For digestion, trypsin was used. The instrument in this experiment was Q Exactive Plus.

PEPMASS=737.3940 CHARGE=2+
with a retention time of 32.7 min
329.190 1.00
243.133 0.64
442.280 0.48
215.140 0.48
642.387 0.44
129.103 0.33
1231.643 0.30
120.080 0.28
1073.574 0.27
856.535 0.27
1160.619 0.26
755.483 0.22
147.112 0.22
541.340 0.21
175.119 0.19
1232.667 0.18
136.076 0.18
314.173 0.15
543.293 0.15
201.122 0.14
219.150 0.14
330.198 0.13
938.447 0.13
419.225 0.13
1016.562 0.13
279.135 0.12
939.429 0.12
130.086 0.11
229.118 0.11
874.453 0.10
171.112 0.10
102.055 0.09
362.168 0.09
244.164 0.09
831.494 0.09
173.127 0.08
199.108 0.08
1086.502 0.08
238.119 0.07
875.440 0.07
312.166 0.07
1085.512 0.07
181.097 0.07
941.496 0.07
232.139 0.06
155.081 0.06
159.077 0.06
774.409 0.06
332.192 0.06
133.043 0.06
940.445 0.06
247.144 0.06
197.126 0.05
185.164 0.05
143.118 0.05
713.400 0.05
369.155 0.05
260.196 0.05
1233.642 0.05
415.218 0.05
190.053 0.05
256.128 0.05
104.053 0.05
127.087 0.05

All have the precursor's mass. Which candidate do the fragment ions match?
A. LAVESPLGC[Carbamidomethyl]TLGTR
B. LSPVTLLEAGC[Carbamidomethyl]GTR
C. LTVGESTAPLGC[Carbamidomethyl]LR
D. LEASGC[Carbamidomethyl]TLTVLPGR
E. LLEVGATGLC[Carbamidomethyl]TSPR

Option D.

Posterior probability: 99%
Ion assignments:
- 329.190: y3
- 243.133: b2
- 442.280: y4
- 215.140: a2
- 642.387: y6
- 1231.643: y12
- 1073.574: y10
- 856.535: y8
- 1160.619: y11
- 755.483: y7
- 541.340: y5
- 175.119: y1
- 314.173: b3
- 201.122: int(TV)
- 1016.562: y9
- 102.055: imm(E)
- 173.127: int(TV-28)
- 312.166: y3-17
- 232.139: y2
- 155.081: int(PG)
- 159.077: int(AS)
- 133.043: imm(C(cam))
- 127.087: int(PG-28)